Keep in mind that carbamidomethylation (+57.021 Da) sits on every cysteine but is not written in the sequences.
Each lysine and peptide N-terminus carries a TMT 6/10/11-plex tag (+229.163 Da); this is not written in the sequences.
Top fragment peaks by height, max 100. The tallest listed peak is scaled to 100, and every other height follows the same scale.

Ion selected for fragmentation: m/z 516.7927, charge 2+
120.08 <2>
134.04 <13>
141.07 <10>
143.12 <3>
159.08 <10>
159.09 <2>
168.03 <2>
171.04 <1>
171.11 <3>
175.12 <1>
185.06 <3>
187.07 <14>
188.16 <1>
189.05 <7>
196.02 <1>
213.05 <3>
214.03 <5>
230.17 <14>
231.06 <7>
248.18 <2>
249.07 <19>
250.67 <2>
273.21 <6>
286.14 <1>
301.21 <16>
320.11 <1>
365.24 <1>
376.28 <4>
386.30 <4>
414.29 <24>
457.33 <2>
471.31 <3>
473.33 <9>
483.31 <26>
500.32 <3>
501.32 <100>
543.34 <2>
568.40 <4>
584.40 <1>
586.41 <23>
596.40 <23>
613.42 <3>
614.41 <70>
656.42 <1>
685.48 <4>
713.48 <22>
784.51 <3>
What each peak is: 134.04 = y1 | 143.12 = int VA-CO | 159.08 = int AD-CO | 171.11 = int VA | 187.07 = int AD | 230.17 = tag ion | 231.06 = y2-H2O | 249.07 = y2 | 273.21 = a1 | 286.14 = int VAD | 301.21 = b1 | 320.11 = y3 | 386.30 = a2 | 414.29 = b2 | 473.33 = a3 | 483.31 = b3-H2O | 501.32 = b3 | 586.41 = a4 | 596.40 = b4-H2O | 614.41 = b4 | 685.48 = a5 | 713.48 = b5 | 784.51 = b6
What it could be:
1. ALSIVADD (99%)
Modified residues: only the fixed ones; Elemental formula: C42[13C]4H78N9[15N]O16; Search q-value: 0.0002; Organism: Homo sapiens; Measured neutral mass: 1031.571 Da

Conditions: Sample: Homo sapiens. Recorded for this sample: material: lung tissue; clinical group: never-smoker lung adenocarcinoma without EGFR or ALK alteration; extract: tryptic peptides, high-pH reversed-phase fraction, global proteome; fraction: 10. Proteins were proteolysed with trypsin. Setup: Q Exactive, HCD.